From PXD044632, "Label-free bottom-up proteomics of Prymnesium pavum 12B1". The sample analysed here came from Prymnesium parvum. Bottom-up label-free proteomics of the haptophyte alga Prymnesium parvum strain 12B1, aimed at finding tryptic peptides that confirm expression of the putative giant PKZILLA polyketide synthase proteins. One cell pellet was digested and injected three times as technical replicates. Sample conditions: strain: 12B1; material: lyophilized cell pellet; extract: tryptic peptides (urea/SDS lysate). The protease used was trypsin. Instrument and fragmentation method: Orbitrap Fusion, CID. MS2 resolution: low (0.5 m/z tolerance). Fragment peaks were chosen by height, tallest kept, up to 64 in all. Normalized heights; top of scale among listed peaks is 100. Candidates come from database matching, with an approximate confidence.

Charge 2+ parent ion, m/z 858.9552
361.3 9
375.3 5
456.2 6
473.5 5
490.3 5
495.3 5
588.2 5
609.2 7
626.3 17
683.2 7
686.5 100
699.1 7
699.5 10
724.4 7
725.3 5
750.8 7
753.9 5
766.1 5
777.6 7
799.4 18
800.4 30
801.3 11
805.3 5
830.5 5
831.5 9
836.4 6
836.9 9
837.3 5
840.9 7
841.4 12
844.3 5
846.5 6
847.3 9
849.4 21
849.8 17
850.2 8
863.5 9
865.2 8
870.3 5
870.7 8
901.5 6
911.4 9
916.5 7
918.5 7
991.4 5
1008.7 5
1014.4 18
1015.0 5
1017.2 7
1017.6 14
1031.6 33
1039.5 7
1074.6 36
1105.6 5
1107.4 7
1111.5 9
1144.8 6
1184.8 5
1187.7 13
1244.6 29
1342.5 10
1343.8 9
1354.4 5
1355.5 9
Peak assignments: 375.3 y(3) | 490.3 y(4) | 686.5 y(6) | 799.4 y(7) | 870.7 y(8) | 1017.6 y(9) | 1074.6 y(10) | 1187.7 y(11) | 1244.6 y(12) | 1343.8 y(13) | 847.3 b(9) | 918.5 b(10) | 1031.6 b(11) | 1342.5 b(14) | 456.2 b(5)-NH3 | 626.3 b(7)-NH3 | 683.2 b(8)-NH3 | 830.5 b(9)-NH3 | 901.5 b(10)-NH3 | 1014.4 b(11)-NH3 | 1111.5 b(12)-NH3 | 849.8 p-H2O++
First choice: MAGNVGIGFAIPVDTVR, 0.99
PTMs: none
Chemical formula: C76H125N21O22S
Precursor error: -4.1 ppm
Explained intensity: 54%
Cleavages seen: 10 of 16